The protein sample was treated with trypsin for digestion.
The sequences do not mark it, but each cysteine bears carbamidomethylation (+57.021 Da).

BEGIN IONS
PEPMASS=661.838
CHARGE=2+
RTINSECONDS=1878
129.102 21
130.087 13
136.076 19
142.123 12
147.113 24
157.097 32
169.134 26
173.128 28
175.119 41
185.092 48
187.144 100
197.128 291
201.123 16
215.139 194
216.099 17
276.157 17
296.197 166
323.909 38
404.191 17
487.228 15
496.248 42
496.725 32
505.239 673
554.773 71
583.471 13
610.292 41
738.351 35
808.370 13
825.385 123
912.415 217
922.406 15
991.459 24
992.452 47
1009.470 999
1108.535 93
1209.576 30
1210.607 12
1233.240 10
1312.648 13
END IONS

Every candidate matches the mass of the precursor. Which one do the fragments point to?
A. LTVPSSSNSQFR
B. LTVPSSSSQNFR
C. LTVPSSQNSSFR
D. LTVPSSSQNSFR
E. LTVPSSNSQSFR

The peptide is LTVPSSQNSSFR (C). How many b and y ions match? 10 for A, 10 for B, 12 for C, 10 for D and 10 for E.

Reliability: 0.99
Matched peaks:
175.119: y1
496.248: y4
610.292: y5
738.351: y6
825.385: y7
912.415: y8
1009.470: y9
505.239: y9 2+
1108.535: y10
554.773: y10 2+
1209.576: y11
215.139: b2
404.191: y7-H2O 2+
991.459: y9-H2O
992.452: y9-NH3
496.725: y9-NH3 2+
197.128: b2-H2O
296.197: b3-H2O
187.144: a2
157.097: PS-CO internal
173.128: TV-CO internal
185.092: PS internal
201.123: TV internal
216.099: SQ internal